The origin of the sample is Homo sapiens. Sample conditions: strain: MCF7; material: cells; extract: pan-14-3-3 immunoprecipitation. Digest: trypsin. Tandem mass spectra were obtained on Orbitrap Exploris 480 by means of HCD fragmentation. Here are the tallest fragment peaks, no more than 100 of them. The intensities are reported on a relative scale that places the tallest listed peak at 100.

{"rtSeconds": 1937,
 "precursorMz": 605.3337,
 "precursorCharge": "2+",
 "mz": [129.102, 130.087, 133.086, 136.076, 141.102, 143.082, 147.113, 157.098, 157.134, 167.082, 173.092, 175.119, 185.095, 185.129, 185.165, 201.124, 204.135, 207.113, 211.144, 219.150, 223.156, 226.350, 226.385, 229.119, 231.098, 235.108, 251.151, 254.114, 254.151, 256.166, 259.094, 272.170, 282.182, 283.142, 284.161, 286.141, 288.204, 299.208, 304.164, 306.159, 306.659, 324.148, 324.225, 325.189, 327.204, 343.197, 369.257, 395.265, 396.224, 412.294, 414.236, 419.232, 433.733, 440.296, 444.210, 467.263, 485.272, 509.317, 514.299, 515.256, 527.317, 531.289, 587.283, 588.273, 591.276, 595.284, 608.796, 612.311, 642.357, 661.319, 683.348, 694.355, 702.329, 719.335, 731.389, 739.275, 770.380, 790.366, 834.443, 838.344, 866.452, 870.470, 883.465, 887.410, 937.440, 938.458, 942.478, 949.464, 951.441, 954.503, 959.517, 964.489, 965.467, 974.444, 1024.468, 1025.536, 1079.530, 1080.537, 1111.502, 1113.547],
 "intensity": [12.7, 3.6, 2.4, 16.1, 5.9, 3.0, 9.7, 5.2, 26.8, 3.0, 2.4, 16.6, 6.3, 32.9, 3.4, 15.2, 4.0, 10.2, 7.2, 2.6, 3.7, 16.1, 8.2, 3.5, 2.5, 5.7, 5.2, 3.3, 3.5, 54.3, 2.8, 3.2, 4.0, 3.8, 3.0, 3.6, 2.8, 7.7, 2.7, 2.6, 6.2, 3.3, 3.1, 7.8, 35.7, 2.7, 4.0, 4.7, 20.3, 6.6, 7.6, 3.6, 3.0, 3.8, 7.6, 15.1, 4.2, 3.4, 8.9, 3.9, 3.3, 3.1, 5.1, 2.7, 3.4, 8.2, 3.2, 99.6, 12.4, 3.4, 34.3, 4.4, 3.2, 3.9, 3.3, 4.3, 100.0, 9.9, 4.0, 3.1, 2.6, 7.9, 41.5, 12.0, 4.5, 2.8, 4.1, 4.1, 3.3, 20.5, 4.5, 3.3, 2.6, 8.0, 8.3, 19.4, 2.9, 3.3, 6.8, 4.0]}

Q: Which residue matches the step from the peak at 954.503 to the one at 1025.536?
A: With a residue mass of 71.037, alanine (A) matches the gap of 71.033.

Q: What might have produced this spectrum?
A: {"ALAALSAPPNER": "99%"}

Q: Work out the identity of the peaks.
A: 175.119 [y1], 304.164 [y2], 515.256 [y4], 612.311 [y5], 683.348 [y6], 770.380 [y7], 883.465 [y8], 954.503 [y9], 1025.536 [y10], 185.129 [b2], 256.166 [b3], 327.204 [b4], 527.317 [b6], 595.284 [y5-NH3], 157.134 [a2], 299.208 [a4], 143.082 [internal AA], 201.124 [internal LS], 343.197 [internal AALS]

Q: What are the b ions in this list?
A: b2, b3, b4 and b6.